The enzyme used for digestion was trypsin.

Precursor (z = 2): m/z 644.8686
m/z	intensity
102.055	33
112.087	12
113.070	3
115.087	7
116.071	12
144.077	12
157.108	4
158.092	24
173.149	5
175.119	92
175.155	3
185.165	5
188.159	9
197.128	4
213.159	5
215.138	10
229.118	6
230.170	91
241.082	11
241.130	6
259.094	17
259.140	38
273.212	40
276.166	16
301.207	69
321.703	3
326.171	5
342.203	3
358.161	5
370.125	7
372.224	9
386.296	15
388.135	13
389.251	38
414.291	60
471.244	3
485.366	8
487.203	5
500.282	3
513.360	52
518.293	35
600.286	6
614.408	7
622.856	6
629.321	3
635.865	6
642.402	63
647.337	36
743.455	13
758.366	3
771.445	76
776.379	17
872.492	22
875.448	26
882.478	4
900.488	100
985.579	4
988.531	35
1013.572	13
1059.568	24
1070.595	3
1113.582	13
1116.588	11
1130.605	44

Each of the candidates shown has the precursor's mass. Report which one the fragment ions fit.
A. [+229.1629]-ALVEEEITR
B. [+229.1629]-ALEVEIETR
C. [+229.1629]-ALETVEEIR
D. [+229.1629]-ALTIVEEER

A, that is, [+229.1629]-ALVEEEITR. In terms of matched b and y ions, the counts are 15 for A, 11 for B, 7 for C and 6 for D.

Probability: 0.99
Peak assignments: {"102.055": "E immonium", "112.087": "R-NH3 immonium", "157.108": "y1-H2O", "158.092": "y1-NH3", "175.119": "y1", "185.165": "internal LV-CO", "197.128": "internal IT-H2O", "213.159": "internal LV", "215.138": "internal IT", "229.118": "internal VE", "230.170": "intact tag", "241.082": "internal EE-H2O", "259.094": "internal EE", "259.140": "y2-NH3", "273.212": "a1", "276.166": "y2", "301.207": "b1", "342.203": "internal LVE", "358.161": "internal VEE", "370.125": "internal EEE-H2O", "372.224": "y3-NH3", "386.296": "a2", "388.135": "internal EEE", "389.251": "y3", "414.291": "b2", "471.244": "internal LVEE", "485.366": "a3", "487.203": "internal VEEE", "500.282": "y4-H2O", "513.360": "b3", "518.293": "y4", "614.408": "a4", "629.321": "y5-H2O", "635.865": "parent-H2O²⁺", "642.402": "b4", "647.337": "y5", "743.455": "a5", "758.366": "y6-H2O", "771.445": "b5", "776.379": "y6", "872.492": "a6", "875.448": "y7", "882.478": "b6-H2O", "900.488": "b6", "985.579": "a7", "988.531": "y8", "1013.572": "b7"}